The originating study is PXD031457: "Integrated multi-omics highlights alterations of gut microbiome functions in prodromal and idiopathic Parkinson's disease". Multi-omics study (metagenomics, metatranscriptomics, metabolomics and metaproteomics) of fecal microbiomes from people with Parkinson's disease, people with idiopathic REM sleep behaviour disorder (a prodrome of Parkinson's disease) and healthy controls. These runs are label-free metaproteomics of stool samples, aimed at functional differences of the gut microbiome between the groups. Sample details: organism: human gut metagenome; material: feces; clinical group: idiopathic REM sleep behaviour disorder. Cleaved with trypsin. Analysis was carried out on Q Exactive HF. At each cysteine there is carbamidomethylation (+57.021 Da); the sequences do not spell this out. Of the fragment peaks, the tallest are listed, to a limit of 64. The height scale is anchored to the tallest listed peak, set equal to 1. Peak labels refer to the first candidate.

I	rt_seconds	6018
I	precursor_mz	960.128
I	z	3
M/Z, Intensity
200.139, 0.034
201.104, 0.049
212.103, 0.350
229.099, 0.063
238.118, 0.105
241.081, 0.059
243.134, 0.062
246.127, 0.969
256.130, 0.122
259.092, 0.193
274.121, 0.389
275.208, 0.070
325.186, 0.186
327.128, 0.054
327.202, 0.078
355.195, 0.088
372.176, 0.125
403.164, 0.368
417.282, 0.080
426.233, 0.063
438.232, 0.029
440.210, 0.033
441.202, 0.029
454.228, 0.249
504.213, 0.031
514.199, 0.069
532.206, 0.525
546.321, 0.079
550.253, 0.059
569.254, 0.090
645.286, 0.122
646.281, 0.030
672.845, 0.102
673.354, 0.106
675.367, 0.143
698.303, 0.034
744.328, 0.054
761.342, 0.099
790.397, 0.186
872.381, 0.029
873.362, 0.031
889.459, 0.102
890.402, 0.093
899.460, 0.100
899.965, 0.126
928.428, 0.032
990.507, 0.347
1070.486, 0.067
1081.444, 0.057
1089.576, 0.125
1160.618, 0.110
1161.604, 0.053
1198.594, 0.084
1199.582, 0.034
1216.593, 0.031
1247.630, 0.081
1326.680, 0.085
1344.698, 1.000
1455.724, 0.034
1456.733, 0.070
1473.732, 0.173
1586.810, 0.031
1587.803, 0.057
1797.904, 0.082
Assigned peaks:
275.208 y2+ +KK
417.282 y4+ +AA
546.321 y5+ +E
675.367 y6+ +E
790.397 y7+ +D
889.459 y8+ +V
990.507 y9+ +T
1089.576 y10+ +V
1160.618 y11+ +A
1247.630 y12+ +S
1344.698 y13+ +P
672.845 y13++
1473.732 y14+ +E
1586.810 y15+ +L
1797.904 y17+ +PN
899.460 y17++
274.121 b2+ +CI
403.164 b3+ +E
532.206 b4+ +E
645.286 b5+ +I
1081.444 b9+
1326.680 y13-H2O+
1455.724 y14-H2O+
1456.733 y14-NH3+
514.199 b4-H2O+
246.127 a2+
504.213 a4+
200.139 internal AK
212.103 internal PN
238.118 internal PSA-H2O
241.081 internal EE-H2O
243.134 internal IE
256.130 internal PSA
259.092 internal EE
325.186 internal PNL
327.128 internal DPN
355.195 internal PSAV
372.176 internal IEE
440.210 internal DPNL
454.228 internal PNLE
899.965 y17++ iso1
1587.803 y15+ iso1
Suggested sequence: CIEEIGTYDPNLEPSAVTVDEEAAKK (99%)
Mods: only the fixed ones
Formula: C123H196N30O47S
Theoretical neutral mass: 2877.3590 Da
Bonds covered: 18 of 25
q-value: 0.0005
Measured neutral mass: 2877.362 Da
Order taken from the database: C1-I2, G6-D9, P10-N11